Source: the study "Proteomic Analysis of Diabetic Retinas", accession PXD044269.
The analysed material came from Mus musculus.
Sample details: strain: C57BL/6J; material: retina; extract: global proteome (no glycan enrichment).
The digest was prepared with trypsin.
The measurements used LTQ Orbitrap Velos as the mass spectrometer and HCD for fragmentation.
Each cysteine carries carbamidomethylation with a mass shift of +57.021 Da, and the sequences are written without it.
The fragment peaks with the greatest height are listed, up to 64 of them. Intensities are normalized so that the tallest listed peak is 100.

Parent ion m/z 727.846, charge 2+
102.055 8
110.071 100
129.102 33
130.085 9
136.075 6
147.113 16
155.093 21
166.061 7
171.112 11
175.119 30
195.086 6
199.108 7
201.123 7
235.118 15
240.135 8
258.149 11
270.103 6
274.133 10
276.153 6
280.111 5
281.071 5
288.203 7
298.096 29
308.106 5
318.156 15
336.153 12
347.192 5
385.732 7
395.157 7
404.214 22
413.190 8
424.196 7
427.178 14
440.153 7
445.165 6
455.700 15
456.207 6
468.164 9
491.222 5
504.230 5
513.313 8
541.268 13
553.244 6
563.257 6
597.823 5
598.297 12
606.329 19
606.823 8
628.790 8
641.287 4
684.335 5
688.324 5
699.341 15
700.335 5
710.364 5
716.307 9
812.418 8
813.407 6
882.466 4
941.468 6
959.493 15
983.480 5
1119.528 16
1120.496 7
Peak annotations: y1 +K at 147.113 | y2 +E at 276.153 | y3 +A at 347.192 | y4 +G at 404.214 | y5 +H at 541.268 | y6 +G at 598.297 | y7 +T at 699.341 | y8 +L at 812.418 | y9 +F at 959.493 | y10 +C at 1119.528 | y11^2+ +H at 628.790 | b2 +TP at 199.108 | y1-18 at 129.102 | y1-17 at 130.085 | y2-18 at 258.149 | y9-18 at 941.468 | b3-18 at 318.156 | a2 at 171.112 | GH internal at 195.086 | PH internal at 235.118 | HC-28 internal at 270.103 | CF-28 internal at 280.111 | HC internal at 298.096 | CF internal at 308.106 | HCF internal at 445.165 | imm. E at 102.055 | imm. H at 110.071
Peptide matches: {"TPHCFLTGHGAEK": "99%"}
Modifications: only the fixed ones
Theoretical neutral mass: 1453.6772 Da
Explained intensity: 57%
Order not fixed by the main ion series: T1-P2